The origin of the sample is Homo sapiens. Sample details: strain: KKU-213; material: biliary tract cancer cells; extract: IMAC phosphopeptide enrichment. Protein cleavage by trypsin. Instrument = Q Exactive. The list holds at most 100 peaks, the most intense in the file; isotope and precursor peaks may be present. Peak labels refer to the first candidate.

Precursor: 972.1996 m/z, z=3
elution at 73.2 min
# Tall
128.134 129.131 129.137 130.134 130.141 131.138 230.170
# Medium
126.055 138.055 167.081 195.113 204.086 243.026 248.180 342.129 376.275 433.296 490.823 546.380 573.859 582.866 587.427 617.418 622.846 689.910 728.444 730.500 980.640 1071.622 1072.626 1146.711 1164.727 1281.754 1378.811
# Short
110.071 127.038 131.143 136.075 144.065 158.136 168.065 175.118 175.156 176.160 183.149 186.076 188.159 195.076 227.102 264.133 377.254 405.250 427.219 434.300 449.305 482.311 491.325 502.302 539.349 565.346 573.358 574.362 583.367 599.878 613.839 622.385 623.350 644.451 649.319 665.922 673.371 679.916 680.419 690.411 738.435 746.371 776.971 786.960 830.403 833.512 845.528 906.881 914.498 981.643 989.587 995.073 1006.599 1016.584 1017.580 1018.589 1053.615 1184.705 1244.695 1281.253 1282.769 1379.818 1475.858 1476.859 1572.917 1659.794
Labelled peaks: y1 +K[TMT6plex] (376.28) | y2 +G (433.30) | y3 +L (546.38) | y4 +A (617.42) | y5 +I (730.50) | y6 +D (845.53) | y8 +PE (1071.62) | y9 +I (1184.71) | y10 +P (1281.75) | y11 +P (1378.81) | y11++ (689.91) | y12 +P (1475.86) | y12++ (738.44) | y13 +P (1572.92) | y13++ (786.96) | b1 +[TMT6plex]-K[TMT6plex] (587.43) | b2 +G (644.45) | b4++ +PR (449.31) | y8-H2O (1053.62) | b5-H3PO4 (980.64) | b5-H3PO4++ (490.82) | b6-H3PO4++ (539.35) | b7-H3PO4 (1244.70) | b7-H3PO4++ (622.85) | internal-PED (342.13) | internal-PPPI (405.25) | internal-PPPPI (502.30) | internal-PPIPED (649.32) | cleaved tag (230.17) | reporter ion (128.13) | reporter ion (129.13) | reporter ion (129.14) | reporter ion (130.13) | reporter ion (130.14) | reporter ion (131.14) | reporter ion (131.14) | y2 isotope (434.30) | b5-H3PO4++ isotope (491.33) | b7-H3PO4++ isotope (623.35) | y11++ isotope (690.41) | b5-H3PO4 isotope (981.64) | y8 isotope (1072.63) | y10 isotope (1282.77) | y11 isotope (1379.82) | y12 isotope (1476.86)
Peptide matches:
- [TMT6plex]-K[TMT6plex]GPRT[Phospho]PS[Phospho]PPPPIPEDIALGK[TMT6plex] | 99%
Chemical formula: C118[13C]12H217N28[15N]3O39P2 | Precursor mass error: +1.1 ppm | Matched intensity: 71% | Backbone bonds with an ion: 15 of 19 | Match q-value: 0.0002 | Protein match: Zinc finger CCCH domain-containing protein 13 (ZC3H13, Q5T200) | Location: 259-278 | Observed mass: 2913.577 Da